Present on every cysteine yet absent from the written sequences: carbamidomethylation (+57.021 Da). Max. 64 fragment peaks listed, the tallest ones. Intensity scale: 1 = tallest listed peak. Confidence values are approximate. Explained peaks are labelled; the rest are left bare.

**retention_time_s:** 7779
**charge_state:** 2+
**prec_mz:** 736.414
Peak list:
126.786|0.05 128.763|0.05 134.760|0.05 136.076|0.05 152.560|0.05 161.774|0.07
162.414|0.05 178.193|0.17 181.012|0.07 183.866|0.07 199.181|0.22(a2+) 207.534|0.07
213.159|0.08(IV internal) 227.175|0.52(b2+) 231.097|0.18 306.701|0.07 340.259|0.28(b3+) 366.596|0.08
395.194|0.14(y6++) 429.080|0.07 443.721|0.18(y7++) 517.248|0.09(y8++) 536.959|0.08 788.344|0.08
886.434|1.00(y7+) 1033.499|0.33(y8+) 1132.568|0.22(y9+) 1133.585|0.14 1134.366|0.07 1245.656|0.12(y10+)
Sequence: LLIVFPHFCLGR
Reliability: probable
Other contenders: none found
Calculated mass: 1470.8170 Da | Share of listed intensity explained: 68% | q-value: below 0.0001 | Source protein: Retinal-specific phospholipid-transporting ATPase ABCA4 (ABCA4, P78363) | Organism: Homo sapiens | Residues whose order the peaks leave open: H7-R12

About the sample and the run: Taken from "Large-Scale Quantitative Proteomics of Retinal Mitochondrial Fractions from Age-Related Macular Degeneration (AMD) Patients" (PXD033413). Organism: Homo sapiens. Experimental condition: material: retinal pigment epithelium, organelle-enriched fraction; clinical group: no AMD (Minnesota Grading System stage 1). Enzyme used for proteolysis: trypsin. The measurements were made on Orbitrap Fusion Lumos.